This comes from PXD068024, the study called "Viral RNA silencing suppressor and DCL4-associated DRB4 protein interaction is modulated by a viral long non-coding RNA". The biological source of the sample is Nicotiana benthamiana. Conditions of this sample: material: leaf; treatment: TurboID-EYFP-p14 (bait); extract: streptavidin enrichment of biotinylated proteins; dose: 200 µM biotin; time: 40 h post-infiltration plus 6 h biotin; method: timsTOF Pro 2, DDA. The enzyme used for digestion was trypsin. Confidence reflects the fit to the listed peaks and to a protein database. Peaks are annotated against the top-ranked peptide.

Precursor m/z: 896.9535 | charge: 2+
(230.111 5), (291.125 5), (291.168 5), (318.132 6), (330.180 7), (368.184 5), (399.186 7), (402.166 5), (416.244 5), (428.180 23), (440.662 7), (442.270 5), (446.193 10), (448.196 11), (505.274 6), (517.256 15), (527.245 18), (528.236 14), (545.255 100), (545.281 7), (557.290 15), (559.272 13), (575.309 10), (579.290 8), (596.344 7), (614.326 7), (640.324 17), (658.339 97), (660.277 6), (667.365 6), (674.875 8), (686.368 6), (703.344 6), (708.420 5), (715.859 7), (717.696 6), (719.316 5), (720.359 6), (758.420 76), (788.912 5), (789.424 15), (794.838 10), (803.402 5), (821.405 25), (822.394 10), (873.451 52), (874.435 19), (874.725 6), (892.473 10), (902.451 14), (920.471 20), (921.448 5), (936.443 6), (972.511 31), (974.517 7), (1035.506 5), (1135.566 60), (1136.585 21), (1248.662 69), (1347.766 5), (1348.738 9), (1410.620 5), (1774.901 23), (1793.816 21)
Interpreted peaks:
318.132,b3
428.180,b4-H2O
442.270,int. TQVI
446.193,b4
527.245,b5-H2O
528.236,b5-NH3
545.255,b5
640.324,b6-H2O
658.339,b6
758.420,y7
788.912,y14^2
803.402,b7-H2O
821.405,b7
873.451,y8
892.473,a8
902.451,b8-H2O
920.471,b8
972.511,y9
1035.506,b9
1135.566,y10
1248.662,y11
Peptide: TDTQVIYVDPTTGNLR [99%]
Elemental formula: C77H125N21O28; Monoisotopic mass: 1791.9003 Da; Precursor neutral mass: 1791.892 Da; Order taken from the database: T1-D2, P10-R16